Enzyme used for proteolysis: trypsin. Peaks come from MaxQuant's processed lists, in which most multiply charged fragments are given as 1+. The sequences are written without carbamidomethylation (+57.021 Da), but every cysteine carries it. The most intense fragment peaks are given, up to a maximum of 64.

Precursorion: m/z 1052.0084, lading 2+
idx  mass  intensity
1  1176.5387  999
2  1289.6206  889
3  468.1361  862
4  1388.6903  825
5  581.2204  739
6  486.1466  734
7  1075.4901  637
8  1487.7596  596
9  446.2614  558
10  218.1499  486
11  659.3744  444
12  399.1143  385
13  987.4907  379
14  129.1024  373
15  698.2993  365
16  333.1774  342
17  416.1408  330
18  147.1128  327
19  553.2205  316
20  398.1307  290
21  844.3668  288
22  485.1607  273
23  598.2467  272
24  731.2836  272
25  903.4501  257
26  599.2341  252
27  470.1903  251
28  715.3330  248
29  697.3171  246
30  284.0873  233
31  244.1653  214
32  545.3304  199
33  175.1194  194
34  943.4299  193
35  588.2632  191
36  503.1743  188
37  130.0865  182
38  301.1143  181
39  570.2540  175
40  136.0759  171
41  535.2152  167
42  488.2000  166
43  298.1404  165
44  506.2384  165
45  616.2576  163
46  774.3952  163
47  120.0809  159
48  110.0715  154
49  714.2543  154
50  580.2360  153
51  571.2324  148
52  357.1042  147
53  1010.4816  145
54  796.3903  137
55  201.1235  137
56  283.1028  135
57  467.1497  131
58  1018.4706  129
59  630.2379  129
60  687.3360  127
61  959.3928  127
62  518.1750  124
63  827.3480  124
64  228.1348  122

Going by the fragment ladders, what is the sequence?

The precursor, m/z 1052.0084 with charge state 2+, has neutral mass 2102.002 Da.

Starting from water plus a proton (19.018), the y series reads from the C-terminus:
y1 147.1128: +128.0950 = K
y2 218.1499: +71.0371 = A
y3 333.1774: +115.0275 = D
y4 446.2614: +113.0840 = L/I
y5 545.3304: +99.0690 = V
y6 659.3744: +114.0440 = N
y7 774.3952: +115.0208 = D
y8 903.4501: +129.0549 = E
y9 1018.4706: +115.0205 = D
y10 1075.4901: +57.0195 = G
y11 1176.5387: +101.0486 = T
y12 1289.6206: +113.0819 = L/I
y13 1388.6903: +99.0697 = V
y14 1487.7596: +99.0693 = V
Interval from the last y ion to the full peptide (MH+): 615.25 = a stretch of undetermined residues

b ladder, starting at 1.007 for a proton, read from the N-terminus:
b ion 301.1143: +300.1070 = tentatively H + Y, or N + W, order unknown
b ion 416.1408: +115.0265 = D
b ion 503.1743: +87.0335 = S
b ion 616.2576: +113.0833 = L/I
b ion 715.3330: +99.0754 = V

Combined: [300.1070 Da]DSLVVLTGDEDNVLDAK. These steps give only the mass of each gap. L stands for leucine or isoleucine, which have the same mass.

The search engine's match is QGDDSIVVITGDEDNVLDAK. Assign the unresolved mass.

Gap 300.1070 -> QGD (300.107)
Calculated mass 2102.002 Da; observed 2102.002 Da.

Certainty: 0.99
Labelled peaks:
| m/z | ion |
|---|---|
| 147.1128 | y1 |
| 218.1499 | y2 |
| 333.1774 | y3 |
| 446.2614 | y4 |
| 545.3304 | y5 |
| 659.3744 | y6 |
| 774.3952 | y7 |
| 903.4501 | y8 |
| 1018.4706 | y9 |
| 1075.4901 | y10 |
| 1176.5387 | y11 |
| 1289.6206 | y12 |
| 1388.6903 | y13 |
| 1487.7596 | y14 |
| 301.1143 | b3 |
| 416.1408 | b4 |
| 503.1743 | b5 |
| 616.2576 | b6 |
| 715.3330 | b7 |
| 129.1024 | y1-18 |
| 130.0865 | y1-17 |
| 201.1235 | y2-17 |
| 283.1028 | b3-18 |
| 284.0873 | b3-17 |
| 398.1307 | b4-18 |
| 399.1143 | b4-17 |
| 485.1607 | b5-18 |
| 486.1466 | b5-17 |
| 598.2467 | b6-18 |
| 599.2341 | b6-17 |
| 697.3171 | b7-18 |
| 698.2993 | b7-17 |
| 796.3903 | b8-18 |
| 588.2632 | a6 |
| 687.3360 | a7 |